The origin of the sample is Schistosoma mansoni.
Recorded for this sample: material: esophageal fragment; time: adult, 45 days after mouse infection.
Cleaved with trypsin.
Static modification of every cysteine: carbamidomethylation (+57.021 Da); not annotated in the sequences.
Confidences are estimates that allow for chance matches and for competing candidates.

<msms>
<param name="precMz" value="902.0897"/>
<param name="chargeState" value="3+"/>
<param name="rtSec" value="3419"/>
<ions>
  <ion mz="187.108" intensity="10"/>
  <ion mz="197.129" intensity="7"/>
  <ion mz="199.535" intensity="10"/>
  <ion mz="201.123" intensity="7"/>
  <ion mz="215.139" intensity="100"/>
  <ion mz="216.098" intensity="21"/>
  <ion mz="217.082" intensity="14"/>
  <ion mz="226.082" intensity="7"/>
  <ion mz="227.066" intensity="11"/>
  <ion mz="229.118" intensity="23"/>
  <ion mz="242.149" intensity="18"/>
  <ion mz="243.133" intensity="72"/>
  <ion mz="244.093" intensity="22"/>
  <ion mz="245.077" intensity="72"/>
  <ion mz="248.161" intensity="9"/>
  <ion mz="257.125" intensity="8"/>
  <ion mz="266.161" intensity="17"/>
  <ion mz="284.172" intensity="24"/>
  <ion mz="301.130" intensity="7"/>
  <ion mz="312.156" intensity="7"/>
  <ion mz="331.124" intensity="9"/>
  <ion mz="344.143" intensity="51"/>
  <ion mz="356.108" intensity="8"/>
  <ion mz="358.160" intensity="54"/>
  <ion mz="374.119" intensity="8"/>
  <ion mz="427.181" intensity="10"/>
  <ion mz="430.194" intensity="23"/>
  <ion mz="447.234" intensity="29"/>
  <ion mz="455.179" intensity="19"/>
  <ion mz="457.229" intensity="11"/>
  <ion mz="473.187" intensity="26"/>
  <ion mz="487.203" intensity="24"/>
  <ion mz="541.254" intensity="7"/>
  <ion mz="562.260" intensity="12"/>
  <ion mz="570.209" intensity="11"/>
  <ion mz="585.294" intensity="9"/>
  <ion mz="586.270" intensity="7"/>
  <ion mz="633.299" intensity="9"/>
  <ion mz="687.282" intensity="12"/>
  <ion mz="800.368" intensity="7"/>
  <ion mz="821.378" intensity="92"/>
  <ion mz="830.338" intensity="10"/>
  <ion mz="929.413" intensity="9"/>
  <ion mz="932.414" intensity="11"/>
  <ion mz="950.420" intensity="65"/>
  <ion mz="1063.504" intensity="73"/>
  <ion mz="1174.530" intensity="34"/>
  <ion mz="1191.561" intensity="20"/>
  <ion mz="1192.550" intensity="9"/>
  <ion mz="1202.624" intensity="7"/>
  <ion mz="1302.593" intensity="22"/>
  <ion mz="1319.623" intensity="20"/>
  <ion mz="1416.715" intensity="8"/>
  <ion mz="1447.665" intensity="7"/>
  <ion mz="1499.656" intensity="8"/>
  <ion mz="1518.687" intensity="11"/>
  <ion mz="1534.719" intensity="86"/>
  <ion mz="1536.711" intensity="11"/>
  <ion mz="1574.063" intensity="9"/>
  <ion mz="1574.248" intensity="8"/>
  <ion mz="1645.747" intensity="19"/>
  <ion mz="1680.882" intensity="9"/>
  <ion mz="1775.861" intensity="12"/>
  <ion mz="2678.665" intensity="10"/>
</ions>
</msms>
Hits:
  LEDEVEDVLQSQQQLESTADYHK (99%)
Chemical formula: C114H178N30O46; Cleavages seen: 16 of 22; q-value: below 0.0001; Measured neutral mass: 2703.247 Da; Order not fixed by the main ion series: L1-E2, E6-D7, L9-Q10, S11-Q12, S17-T18, H22-K23
Peak annotations: 284.172: y2, 447.234: y3, 562.260: y4, 633.299: y5, 821.378: y7, 950.420: y8, 1063.504: y9, 1191.561: y10, 1319.623: y11, 1534.719: y13, 1775.861: y15, 243.133: b2, 358.160: b3, 487.203: b4, 586.270: b5, 830.338: b7, 929.413: b8, 266.161: y2-H2O, 932.414: y8-H2O, 1174.530: y10-NH3, 1302.593: y11-NH3, 1645.747: y14-NH3, 215.139: a2, 201.123: int(EV-CO), 216.098: int(QS), 217.082: int(ES), 227.066: int(ED-H2O), 229.118: int(EV), 242.149: int(LQ), 245.077: int(ED), 257.125: int(QQ), 301.130: int(YH), 344.143: int(DEV), 356.108: int(EDE-H2O), 374.119: int(EDE), 457.229: int(EDVL), 473.187: int(EDEV)